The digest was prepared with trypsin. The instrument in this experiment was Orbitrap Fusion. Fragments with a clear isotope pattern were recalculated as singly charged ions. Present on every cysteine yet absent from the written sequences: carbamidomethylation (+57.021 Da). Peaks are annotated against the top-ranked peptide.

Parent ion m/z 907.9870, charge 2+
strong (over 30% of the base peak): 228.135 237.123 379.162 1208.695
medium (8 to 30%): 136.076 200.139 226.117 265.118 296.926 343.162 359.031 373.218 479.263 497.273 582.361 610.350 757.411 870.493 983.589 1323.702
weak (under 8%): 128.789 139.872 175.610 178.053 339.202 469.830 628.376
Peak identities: 373.218: y3 +TPR | 628.376: y6 +AAI | 757.411: y7 +E | 870.493: y8 +L | 983.589: y9 +L | 1208.695: y11 +PQ | 1323.702: y12 +D | 265.118: b2 +TY | 379.162: b3 +N | 237.123: a2 | 200.139: NL-CO internal | 226.117: PQ internal | 228.135: NL internal | 339.202: PQL internal | 343.162: NLD internal | 136.076: immonium Y
Ranked matches:
* TYNLDPQLLEAAITPR (confidence 99%)
PTMs: none
Backbone bonds with an ion: 9 of 15
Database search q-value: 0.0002
Residues the ladder does not order: T1-Y2, P6-Q7, A11-I13, T14-R16